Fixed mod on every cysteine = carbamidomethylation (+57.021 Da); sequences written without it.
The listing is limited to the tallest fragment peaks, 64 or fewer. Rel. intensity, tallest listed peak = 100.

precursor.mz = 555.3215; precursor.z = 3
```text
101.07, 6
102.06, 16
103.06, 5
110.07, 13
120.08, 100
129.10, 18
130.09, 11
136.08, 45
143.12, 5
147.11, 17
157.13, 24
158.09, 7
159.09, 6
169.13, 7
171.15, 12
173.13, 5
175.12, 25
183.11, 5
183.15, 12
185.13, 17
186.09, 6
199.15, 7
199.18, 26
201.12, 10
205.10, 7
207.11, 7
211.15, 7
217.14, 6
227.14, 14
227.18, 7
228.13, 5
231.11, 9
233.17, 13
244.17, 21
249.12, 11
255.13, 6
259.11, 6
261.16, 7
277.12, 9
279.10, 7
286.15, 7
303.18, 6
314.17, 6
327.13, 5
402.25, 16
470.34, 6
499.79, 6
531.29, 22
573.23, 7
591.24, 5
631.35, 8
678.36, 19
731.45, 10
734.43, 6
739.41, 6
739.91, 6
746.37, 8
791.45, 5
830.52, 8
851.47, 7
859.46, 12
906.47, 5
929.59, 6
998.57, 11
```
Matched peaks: y1 +K at 147.11; y8 at 998.57; y8++ at 499.79; b2 +LI at 227.18; y1-H2O at 129.10; y1-NH3 at 130.09; a2 at 199.18; imm H at 110.07; imm Y at 136.08
Interpretation: LIGGDPLPLHLDIYK 60%
Observed mass: 1662.943 Da
Looks chimeric with: EFENAYDLFEVQR/3 at m/z 553.93, with y1 at 175.12; b2 at 277.12; y2 at 303.18; y3 at 402.25; y4 at 531.29; b5 at 591.24; y5 at 678.36; y7 at 906.47

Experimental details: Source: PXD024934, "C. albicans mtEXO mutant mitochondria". Taxonomy: Candida albicans. Sample details: material: isolated mitochondria; extract: FASP trypsin digest. Proteins were proteolysed with trypsin. Precursors were fragmented using HCD; instrument: LTQ Orbitrap Elite.